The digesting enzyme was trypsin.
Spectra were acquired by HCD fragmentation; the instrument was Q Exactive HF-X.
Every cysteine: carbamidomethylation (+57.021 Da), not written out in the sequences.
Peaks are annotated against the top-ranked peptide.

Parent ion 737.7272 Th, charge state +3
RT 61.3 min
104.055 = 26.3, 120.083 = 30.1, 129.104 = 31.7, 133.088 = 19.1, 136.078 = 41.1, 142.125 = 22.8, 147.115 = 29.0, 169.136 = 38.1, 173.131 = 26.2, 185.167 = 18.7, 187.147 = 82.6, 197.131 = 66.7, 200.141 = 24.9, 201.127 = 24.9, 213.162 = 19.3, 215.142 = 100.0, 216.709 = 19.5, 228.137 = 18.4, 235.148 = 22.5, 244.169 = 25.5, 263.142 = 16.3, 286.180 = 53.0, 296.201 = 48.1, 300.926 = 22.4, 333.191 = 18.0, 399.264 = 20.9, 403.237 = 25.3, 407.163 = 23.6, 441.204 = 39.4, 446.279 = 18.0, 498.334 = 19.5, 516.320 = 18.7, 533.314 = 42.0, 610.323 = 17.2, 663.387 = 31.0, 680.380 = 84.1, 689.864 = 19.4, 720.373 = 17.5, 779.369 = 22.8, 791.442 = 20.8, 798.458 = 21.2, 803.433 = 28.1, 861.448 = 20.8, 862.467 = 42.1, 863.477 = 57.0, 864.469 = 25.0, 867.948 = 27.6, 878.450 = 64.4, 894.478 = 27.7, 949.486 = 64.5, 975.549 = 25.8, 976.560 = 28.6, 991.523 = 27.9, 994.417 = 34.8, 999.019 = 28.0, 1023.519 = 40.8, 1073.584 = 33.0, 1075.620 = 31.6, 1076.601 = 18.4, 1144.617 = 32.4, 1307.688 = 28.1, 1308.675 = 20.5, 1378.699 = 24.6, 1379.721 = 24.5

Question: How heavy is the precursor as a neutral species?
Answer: From (m/z − 1.00728) × 3 we get 2210.160 Da.

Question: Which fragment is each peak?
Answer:
| m/z | ion |
|---|---|
| 104.055 | Imm-M |
| 129.104 | y1-H2O |
| 136.078 | Imm-Y |
| 147.115 | y1 |
| 187.147 | a2 |
| 197.131 | b2-H2O |
| 215.142 | b2 |
| 235.148 | y4-NH3++ |
| 244.169 | y2 |
| 296.201 | b3-H2O |
| 407.163 | int(YEN) |
| 689.864 | y12++ |
| 720.373 | b6 |
| 803.433 | y14++ |
| 867.948 | y15++ |
| 949.486 | y16++ |
| 999.019 | y17++ |
| 1073.584 | y9 |
| 1144.617 | y10 |
| 1307.688 | y11 |

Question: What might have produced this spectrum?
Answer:
1) LTVYENIAYAMEVVEKNPK (confidence 0.99)

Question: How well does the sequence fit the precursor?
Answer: Since the calculated m/z is 737.7170, the error works out to +13.8 ppm.

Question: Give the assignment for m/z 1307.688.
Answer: The ion y11 gives the peak at m/z 1307.688; it corresponds to the last 11 residues (YAMEVVEKNPK), charge 1+.